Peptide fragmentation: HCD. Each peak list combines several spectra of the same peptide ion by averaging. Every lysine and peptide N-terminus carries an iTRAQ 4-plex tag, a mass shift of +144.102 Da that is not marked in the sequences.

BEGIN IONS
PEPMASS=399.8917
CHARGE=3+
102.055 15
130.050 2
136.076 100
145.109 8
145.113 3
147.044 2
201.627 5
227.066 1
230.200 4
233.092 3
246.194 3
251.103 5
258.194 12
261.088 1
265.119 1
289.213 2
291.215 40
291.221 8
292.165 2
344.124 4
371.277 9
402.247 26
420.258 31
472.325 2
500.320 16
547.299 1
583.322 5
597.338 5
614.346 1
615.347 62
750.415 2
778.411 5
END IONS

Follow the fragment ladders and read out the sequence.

A neutral mass of 1196.653 Da follows from the precursor at m/z 399.8917 with charge 3+.

y ladder, read from the C-terminal end, beginning with water plus a proton (19.018):
y1 291.215: +272.197 = K(+144.10)
y2 420.258: +129.043 = E
y3 583.322: +163.064 = Y
End of the y ladder to MH+: 614.34 = a stretch that the mass alone does not identify

Reading from the N-terminal end, the b series starts at a proton (1.007):
b1 258.194: +257.187 = L/I with the terminal +144.10
b2 371.277: +113.083 = L/I
b3 500.320: +129.043 = E
b4 615.347: +115.027 = D
b5 778.411: +163.064 = Y
Subtracting water and the last b ion from MH+: 401.24 = maybe E + K(+144.10); order not shown

The spectrum is assigned to LLEDYEK, calculated mass 1196.653 Da. The ladders do not distinguish L from I.

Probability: 0.99
Identified fragments: imm(E) at 102.055 | imm(Y) at 136.076 | intact tag at 145.109 | y2-H2O^2 at 201.627 | a1 at 230.200 | b1 at 258.194 | y1 at 291.215 | y3^2 at 292.165 | b2 at 371.277 | y2-H2O at 402.247 | y2 at 420.258 | a3 at 472.325 | b3 at 500.320 | y3 at 583.322 | b4-H2O at 597.338 | b4 at 615.347 | a5 at 750.415 | b5 at 778.411